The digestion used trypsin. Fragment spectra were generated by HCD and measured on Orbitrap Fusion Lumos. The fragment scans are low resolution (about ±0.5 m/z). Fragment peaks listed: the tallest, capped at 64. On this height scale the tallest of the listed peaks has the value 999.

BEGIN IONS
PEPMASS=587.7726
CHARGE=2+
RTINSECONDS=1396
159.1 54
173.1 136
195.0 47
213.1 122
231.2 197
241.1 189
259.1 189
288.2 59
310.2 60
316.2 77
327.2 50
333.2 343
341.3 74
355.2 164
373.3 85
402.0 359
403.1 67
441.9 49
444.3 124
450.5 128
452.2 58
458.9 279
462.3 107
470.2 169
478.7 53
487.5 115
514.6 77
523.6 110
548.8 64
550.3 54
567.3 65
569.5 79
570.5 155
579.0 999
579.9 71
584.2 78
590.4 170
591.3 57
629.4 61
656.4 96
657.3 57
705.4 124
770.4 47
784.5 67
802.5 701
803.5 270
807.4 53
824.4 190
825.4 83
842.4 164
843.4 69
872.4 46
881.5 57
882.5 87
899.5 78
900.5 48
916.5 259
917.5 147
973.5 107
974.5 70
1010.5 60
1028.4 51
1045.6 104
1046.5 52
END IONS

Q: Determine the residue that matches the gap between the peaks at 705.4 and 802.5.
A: Gap 97.1: proline (P), residue mass 97.1.

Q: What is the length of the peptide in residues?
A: 9 residues long.

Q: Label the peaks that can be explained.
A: 159.1 (Imm-W) | 231.2 (a2) | 241.1 (b2-H2O) | 259.1 (b2) | 316.2 (y2-NH3) | 333.2 (y2) | 355.2 (b3-H2O) | 373.3 (b3) | 402.0 (y6 2+) | 444.3 (y3-H2O) | 452.2 (b4-H2O) | 458.9 (y7 2+) | 462.3 (y3) | 470.2 (b4) | 523.6 (y8 2+) | 567.3 (b5-H2O) | 579.0 (p-H2O 2+) | 590.4 (y4) | 591.3 (y4 iso1) | 705.4 (y5) | 784.5 (y6-H2O) | 802.5 (y6) | 803.5 (y6 iso1) | 824.4 (b7-H2O) | 842.4 (b7) | 843.4 (b7 iso1) | 899.5 (y7-NH3) | 900.5 (y7-NH3 iso1) | 916.5 (y7) | 917.5 (y7 iso1) | 1010.5 (b8-H2O) | 1028.4 (b8) | 1045.6 (y8) | 1046.5 (y8 iso1)

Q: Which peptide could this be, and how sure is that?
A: EENPDKEWK
Match confidence: 99%

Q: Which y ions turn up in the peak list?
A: y2, y3, y4, y5, y6, y7 and y8.

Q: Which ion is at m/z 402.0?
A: m/z 402.0 is identified as y6 2+, representing the last 6 residues (PDKEWK), charge 2+.